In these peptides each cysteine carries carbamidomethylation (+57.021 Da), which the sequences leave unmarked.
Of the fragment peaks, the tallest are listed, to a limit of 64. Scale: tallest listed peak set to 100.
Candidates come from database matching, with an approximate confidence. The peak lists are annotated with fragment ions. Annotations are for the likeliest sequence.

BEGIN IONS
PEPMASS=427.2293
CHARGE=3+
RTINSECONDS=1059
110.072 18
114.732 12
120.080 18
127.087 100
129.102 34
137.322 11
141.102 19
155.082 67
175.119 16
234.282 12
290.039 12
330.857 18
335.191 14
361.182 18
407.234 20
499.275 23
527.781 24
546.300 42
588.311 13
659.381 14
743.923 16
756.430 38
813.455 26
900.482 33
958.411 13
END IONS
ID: not identified
Neutral mass: 1278.666 Da

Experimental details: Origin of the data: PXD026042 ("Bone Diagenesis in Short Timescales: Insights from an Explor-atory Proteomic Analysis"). Organism: Rattus rattus. enzyme=trypsin. Which instrument? Q Exactive HF.